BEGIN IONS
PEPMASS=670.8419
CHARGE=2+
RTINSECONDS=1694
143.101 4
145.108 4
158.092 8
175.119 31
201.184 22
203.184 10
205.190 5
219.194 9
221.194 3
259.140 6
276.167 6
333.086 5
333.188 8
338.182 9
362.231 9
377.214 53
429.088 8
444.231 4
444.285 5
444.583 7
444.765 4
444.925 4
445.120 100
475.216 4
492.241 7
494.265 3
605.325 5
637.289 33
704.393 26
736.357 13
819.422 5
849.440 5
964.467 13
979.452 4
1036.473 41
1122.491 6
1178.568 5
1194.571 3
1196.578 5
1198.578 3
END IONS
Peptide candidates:
  (itraq8)-GC(cam)DVLDTTR: 99%
Elemental formula: C47[13C]7H93N16[15N]O20S; Calculated monoisotopic mass: 1339.6709 Da; Mass error: -1.2 ppm; Intensity explained: 46%; Bonds covered: 8 of 8; Neutral mass: 1339.669 Da
What each peak is:
- y1-NH3, 158.09
- y1, 175.12
- y2-NH3, 259.14
- y2, 276.17
- b1, 362.23
- y3, 377.21
- y4-NH3, 475.22
- y4, 492.24
- a2, 494.27
- y5, 605.33
- b3, 637.29
- y6, 704.39
- b4, 736.36
- y7, 819.42
- b5, 849.44
- b6, 964.47
- y8, 979.45

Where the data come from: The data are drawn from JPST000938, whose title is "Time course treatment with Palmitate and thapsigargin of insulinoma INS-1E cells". The sample comes from Rattus rattus. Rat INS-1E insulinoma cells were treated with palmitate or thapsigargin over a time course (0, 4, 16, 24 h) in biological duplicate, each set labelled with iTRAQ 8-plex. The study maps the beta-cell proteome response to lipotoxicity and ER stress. Conditions of this sample: material: INS-1E insulinoma cells; strain: INS-1E. Digestion enzyme: trypsin. Which instrument and fragmentation? LTQ Orbitrap Velos and HCD.